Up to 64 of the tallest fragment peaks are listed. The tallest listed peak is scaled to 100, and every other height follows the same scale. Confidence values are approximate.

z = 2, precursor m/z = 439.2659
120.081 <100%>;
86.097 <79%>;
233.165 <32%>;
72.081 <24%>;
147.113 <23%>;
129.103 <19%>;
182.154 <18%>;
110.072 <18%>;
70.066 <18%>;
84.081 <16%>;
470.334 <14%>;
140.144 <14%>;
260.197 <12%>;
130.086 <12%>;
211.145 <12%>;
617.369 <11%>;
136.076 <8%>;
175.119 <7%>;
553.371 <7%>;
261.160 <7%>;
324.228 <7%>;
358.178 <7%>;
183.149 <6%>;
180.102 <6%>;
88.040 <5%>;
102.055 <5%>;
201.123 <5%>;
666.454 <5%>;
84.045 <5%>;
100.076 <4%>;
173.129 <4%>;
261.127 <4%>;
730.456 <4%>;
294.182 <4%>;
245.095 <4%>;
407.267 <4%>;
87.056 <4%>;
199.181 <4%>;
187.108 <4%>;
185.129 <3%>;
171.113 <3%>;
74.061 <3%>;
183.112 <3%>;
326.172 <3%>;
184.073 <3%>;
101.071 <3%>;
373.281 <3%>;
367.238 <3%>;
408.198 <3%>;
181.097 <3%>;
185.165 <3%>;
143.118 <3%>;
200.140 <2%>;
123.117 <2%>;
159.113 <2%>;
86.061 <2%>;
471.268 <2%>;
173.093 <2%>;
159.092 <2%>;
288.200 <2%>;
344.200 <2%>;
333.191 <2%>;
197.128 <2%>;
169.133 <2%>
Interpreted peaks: {"70.066": "immonium P", "84.081": "immonium K-NH3", "86.097": "immonium L/I", "120.081": "immonium F", "129.103": "y1-H2O+", "130.086": "y1-NH3+", "147.113": "y1+", "183.149": "int(PL-CO)", "211.145": "int(PL)", "233.165": "a2+", "245.095": "int(M(ox)P)", "260.197": "y2+", "261.127": "int(LM(ox))", "261.160": "b2+", "324.228": "int(PLL)", "358.178": "int(LM(ox)P)", "373.281": "y3+", "407.267": "precursor-CH4SO++", "408.198": "b3+", "470.334": "y4+", "553.371": "y5-CH4SO+", "617.369": "y5+", "666.454": "y6-CH4SO+", "730.456": "y6+"}
Assignment: FLM(ox)PLLK [confident]
PTMs: oxidation on M3; Chemical formula: C43H72N8O9S; Theoretical neutral mass: 876.5143 Da; Precursor error: +3.4 ppm; Explained intensity: 68%; Backbone bonds with an ion: 6 of 6; Source protein: CID domain-containing protein (nrd-1, O01864); Taxon: Caenorhabditis elegans; Precursor neutral mass: 876.517 Da

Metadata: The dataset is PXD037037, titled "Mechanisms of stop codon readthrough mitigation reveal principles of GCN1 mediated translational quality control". The study's record names Caenorhabditis elegans and Homo sapiens. Digestion was done with trypsin. The mass spectrometer used was Q Exactive HF, with HCD as the fragmentation method.